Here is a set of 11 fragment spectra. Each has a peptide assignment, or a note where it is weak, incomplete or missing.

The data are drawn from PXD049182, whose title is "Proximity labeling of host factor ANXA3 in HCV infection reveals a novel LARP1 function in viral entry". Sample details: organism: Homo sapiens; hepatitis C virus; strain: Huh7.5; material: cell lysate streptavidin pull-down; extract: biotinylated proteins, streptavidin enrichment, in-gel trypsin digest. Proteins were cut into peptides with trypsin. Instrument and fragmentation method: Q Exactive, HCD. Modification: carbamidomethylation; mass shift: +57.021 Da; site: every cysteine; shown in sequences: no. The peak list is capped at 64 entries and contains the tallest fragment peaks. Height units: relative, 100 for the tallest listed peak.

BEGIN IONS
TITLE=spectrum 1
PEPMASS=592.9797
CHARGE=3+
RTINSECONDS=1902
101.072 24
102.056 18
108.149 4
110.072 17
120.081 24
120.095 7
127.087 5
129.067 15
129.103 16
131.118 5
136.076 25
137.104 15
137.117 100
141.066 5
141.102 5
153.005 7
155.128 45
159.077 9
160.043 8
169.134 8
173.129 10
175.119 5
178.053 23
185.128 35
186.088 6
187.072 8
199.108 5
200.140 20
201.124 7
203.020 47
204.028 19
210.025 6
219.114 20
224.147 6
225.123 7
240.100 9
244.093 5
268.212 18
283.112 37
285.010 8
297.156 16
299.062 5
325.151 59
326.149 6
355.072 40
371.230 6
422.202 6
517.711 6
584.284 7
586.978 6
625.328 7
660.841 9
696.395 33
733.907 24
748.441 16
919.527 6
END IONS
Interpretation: QQSIAGSADSK[+8.0142]PIDVSR[+10.0083]
Chance of being right: 75%
Peak annotations: a1 (101.07), y1 (185.13), b2-NH3 (240.10), b3-H2O (326.15), y3 (371.23), precursor-H2O+++ (586.98), y12++ (625.33), y13++ (660.84), y6 (696.40), y8 (919.53)

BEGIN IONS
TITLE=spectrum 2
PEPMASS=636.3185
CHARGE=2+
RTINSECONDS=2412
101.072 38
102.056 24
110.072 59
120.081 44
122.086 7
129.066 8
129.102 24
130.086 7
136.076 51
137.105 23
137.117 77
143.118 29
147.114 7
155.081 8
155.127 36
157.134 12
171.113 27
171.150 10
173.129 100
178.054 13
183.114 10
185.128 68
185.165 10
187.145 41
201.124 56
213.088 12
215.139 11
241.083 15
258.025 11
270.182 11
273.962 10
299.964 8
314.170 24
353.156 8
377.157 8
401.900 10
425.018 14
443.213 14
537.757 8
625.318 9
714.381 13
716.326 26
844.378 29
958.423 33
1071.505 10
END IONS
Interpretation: SLLNQCIEER[+10.0083]
Chance of being right: 99%
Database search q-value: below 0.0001
Peak annotations: imm. Q (101.07), imm. E (102.06), a2 (173.13), b2-H2O (183.11), y1 (185.13), b2 (201.12), y2 (314.17), y3 (443.21), b6 (716.33), y6 (844.38), y7 (958.42), y8 (1071.51)

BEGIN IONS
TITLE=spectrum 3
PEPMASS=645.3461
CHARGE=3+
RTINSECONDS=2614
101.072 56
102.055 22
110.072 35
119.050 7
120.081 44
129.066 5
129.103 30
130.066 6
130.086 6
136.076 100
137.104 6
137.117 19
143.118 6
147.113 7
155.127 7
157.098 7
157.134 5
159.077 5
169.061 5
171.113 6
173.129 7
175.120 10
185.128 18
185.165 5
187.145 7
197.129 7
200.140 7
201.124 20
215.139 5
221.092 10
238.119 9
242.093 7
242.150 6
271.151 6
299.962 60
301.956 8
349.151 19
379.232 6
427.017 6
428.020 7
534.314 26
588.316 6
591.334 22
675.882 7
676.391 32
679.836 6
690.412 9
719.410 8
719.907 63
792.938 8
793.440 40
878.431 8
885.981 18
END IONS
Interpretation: YGQFSGLNPGGR[+10.0083]PITPPR[+10.0083]
Chance of being right: 99%
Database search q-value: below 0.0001
Peak annotations: imm. Q (101.07), imm. F (120.08), imm. Y (136.08), internal GL-CO (143.12), internal GL (171.11), y1 (185.13), internal IT-CO (187.15), internal IT-H2O (197.13), internal IT (215.14), b2 (221.09), b3 (349.15), y3 (379.23), y10++ (534.31), y11++ (591.33), y13++ (676.39), y6 (690.41), y14++ (719.91), y15++ (793.44), y17++ (885.98)

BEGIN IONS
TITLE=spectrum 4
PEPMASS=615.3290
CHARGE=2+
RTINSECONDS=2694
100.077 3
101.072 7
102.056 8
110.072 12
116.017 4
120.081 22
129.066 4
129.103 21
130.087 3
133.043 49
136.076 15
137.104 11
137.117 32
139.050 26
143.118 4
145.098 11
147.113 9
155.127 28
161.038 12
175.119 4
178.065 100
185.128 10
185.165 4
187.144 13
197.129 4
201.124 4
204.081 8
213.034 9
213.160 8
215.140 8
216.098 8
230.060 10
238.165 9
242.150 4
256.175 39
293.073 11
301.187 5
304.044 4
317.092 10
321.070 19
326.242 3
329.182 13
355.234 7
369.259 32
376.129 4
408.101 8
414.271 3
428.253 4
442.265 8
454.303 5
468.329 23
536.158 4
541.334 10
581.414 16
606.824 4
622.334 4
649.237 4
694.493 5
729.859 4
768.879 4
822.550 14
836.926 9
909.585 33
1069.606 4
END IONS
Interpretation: CCSGAIIVLTK[+8.0142]
Chance of being right: 99%
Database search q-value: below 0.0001
Peak annotations: a1 (133.04), y1-H2O (137.12), y1 (155.13), internal SGA (216.10), y2-H2O (238.17), internal GAI (242.15), y2 (256.18), a2 (293.07), b2 (321.07), internal IIV (326.24), internal SGAI (329.18), internal GAII (355.23), y3 (369.26), internal CSGA (376.13), b3 (408.10), y4 (468.33), b5 (536.16), y5 (581.41), precursor-NH3++ (606.82), b6 (649.24), y6 (694.49), y8 (822.55), y9 (909.59), y10 (1069.61)

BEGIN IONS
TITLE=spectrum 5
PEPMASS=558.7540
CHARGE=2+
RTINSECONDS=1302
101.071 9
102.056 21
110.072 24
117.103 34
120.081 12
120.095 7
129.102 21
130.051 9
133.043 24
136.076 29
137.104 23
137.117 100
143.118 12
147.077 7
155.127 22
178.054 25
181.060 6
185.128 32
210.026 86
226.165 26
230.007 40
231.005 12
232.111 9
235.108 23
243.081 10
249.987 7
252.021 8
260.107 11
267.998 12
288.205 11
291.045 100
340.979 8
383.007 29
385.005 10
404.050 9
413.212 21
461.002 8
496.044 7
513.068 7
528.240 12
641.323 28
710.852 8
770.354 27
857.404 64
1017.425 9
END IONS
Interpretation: VCSELDNNR[+10.0083]
Chance of being right: 99%
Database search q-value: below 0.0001
Peak annotations: imm. E (102.06), imm. C(cam) (133.04), y1 (185.13), a2 (232.11), b2 (260.11), y3 (413.21), y4 (528.24), y5 (641.32), y6 (770.35), y7 (857.40), y8 (1017.43)

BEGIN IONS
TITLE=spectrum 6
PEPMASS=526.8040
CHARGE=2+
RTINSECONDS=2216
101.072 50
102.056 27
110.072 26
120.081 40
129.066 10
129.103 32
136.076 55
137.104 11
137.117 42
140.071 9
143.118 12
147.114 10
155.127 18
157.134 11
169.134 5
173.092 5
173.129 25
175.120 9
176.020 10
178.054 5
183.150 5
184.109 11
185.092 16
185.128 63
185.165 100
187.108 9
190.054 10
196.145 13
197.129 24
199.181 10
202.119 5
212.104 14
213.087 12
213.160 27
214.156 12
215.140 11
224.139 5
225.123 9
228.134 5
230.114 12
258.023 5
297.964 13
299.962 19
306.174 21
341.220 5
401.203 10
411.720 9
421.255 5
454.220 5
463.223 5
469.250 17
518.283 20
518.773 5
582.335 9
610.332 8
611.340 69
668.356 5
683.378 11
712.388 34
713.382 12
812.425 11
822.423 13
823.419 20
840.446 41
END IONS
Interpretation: LVQTPLTDR[+10.0083]
Chance of being right: 99%
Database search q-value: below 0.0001
Peak annotations: imm. Q (101.07), y1 (185.13), a2 (185.17), b2 (213.16), y5++ (306.17), b3 (341.22), y3 (401.20), y7-H2O++ (411.72), y5 (611.34), y6 (712.39), y7-NH3 (823.42), y7 (840.45)

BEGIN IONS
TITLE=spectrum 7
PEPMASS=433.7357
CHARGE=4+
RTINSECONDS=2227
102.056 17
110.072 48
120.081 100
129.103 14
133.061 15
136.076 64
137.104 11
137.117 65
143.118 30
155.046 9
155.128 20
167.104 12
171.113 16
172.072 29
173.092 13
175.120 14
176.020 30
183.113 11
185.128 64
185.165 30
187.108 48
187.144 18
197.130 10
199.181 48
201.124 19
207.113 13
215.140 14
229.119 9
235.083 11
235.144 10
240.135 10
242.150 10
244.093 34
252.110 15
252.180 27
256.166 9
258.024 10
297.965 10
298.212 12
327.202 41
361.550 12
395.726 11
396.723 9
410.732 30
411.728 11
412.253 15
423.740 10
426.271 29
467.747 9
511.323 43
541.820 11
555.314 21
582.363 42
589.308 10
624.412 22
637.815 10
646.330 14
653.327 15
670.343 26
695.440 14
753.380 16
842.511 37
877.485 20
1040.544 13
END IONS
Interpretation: LIDVNHYAK[+8.0142]DEVAAR[+10.0083]
Chance of being right: 99%
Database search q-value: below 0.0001
Peak annotations: imm. E (102.06), imm. H (110.07), imm. Y (136.08), y1 (185.13), a2 (199.18), internal VAA (242.15), y2 (256.17), y3 (327.20), y4 (426.27), b5 (555.31), b10++ (589.31), y11-NH3++ (637.82), y11++ (646.33), y6 (670.34), y13++ (753.38), y8 (877.49), y9 (1040.54)

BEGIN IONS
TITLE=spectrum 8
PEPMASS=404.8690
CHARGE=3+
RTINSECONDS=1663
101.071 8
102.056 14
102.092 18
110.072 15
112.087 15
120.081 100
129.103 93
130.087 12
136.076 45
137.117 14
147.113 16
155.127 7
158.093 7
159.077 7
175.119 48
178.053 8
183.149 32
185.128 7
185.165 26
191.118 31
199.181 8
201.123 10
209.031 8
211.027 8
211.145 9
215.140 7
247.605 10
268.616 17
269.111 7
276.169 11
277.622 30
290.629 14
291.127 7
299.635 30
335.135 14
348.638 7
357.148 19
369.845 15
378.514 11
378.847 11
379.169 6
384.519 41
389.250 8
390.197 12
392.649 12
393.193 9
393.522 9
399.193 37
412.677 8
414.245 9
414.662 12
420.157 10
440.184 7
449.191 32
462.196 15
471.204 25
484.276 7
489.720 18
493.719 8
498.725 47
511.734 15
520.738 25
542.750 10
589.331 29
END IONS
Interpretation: KVIDDTNITR and a calcium ion in place of two protons (+37.947 Da), position not fixed by the fragments
Chance of being right: 40%
Peak annotations: imm. R-NH3 (112.09), y1-NH3 (158.09), y1 (175.12), b2-NH3 (211.15), y2 (276.17), y3 (389.25), precursor-NH3+++ (399.19), b7++ (412.68), y9++ (542.75)

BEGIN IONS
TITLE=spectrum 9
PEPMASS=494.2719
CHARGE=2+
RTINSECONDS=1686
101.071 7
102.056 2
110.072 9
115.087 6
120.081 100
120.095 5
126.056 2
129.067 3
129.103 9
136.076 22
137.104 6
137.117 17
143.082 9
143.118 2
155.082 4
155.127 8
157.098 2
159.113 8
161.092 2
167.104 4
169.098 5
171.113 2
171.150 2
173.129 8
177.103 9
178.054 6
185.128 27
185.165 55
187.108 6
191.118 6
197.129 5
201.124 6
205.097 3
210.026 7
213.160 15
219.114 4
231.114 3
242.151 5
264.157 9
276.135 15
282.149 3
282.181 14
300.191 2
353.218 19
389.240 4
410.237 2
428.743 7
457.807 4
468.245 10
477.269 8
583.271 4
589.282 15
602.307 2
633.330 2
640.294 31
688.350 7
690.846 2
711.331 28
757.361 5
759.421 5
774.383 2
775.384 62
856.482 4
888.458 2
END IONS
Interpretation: VISVSTSER[+10.0083]
Chance of being right: 99%
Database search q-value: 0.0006
Peak annotations: imm. E (102.06), y1 (185.13), a2 (185.17), b2 (213.16), b3-H2O (282.18), b3 (300.19), y5 (589.28), y6 (688.35), y7 (775.38), y8 (888.46)

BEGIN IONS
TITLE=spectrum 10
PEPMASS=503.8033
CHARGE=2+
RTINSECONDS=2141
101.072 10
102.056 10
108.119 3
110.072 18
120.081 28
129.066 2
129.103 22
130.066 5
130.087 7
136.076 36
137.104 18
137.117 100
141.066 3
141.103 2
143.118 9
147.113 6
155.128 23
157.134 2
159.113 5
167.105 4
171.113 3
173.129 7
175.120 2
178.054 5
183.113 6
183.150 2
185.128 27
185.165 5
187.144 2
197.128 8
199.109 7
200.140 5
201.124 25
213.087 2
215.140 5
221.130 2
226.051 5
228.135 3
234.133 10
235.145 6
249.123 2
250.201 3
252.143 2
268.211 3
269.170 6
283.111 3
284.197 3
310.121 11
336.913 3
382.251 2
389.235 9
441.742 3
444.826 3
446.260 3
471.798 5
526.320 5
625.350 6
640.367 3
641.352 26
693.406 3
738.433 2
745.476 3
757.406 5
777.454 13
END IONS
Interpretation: K[+8.0142]LM[+15.9949]LDLNK[+8.0142]
Chance of being right: 40%
Peak annotations: y1-H2O (137.12), y1 (155.13), b2 (250.20), y2-NH3 (252.14), y2 (269.17), y3 (382.25), b5 (625.35), y6-CH4SO (693.41), b6 (738.43), y6 (757.41)

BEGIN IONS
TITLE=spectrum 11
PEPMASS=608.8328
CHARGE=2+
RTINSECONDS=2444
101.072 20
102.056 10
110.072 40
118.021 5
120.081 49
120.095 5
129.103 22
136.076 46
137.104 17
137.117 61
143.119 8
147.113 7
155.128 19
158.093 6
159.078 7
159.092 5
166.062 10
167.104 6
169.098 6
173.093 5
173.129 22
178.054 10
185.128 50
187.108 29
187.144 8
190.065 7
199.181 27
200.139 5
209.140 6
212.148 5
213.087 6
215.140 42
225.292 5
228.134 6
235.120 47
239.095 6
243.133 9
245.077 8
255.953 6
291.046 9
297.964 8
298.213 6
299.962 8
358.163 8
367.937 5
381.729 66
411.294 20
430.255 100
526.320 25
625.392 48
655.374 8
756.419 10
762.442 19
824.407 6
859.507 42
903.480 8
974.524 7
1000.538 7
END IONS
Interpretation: LEDPHVDIIR[+10.0083]
Chance of being right: 99%
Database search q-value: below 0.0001
Peak annotations: imm. E (102.06), imm. H (110.07), y1 (185.13), internal DP (213.09), a2 (215.14), internal PH (235.12), b2 (243.13), internal ED (245.08), y2 (298.21), b3 (358.16), y6++ (381.73), y3 (411.29), y7++ (430.26), y4 (526.32), y5 (625.39), y6 (762.44), y7 (859.51), y8 (974.52)